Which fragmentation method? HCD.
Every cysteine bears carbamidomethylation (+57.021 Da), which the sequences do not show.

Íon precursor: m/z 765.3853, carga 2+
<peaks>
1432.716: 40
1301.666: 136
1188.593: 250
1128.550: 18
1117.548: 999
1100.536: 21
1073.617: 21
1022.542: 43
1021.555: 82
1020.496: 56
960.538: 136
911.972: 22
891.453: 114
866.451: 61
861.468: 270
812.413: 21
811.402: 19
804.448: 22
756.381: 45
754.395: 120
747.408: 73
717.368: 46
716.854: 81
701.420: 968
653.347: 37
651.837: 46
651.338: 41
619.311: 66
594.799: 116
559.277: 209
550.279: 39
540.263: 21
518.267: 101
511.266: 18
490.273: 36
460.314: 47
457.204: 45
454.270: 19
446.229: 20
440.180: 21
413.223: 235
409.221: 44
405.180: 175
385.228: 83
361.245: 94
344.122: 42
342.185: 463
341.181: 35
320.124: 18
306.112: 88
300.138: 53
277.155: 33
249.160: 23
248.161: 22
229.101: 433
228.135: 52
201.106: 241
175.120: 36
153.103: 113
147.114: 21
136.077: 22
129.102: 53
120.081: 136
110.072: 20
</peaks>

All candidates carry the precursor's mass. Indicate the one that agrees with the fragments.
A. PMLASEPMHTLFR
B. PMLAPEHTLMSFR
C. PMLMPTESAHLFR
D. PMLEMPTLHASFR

PMLAPEHTLMSFR, listed as B.

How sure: confident, 99%
Fragment assignments: immonium H = 110.072, immonium F = 120.081, y1 = 175.120, a2 = 201.106, b2 = 229.101, b3 = 342.185, a4 = 385.228, y3 = 409.221, b4 = 413.223, y7^2 = 446.229, y4 = 540.263, y9-H2O^2 = 550.279, y9^2 = 559.277, y10^2 = 594.799, y11^2 = 651.338, y11^2 13C = 651.837, y5 = 653.347, y12^2 = 716.854, y6 = 754.395, parent-H2O^2 = 756.381, y7 = 891.453, y8 = 1020.496, y9 = 1117.548, y10 = 1188.593, y11 = 1301.666, y12 = 1432.716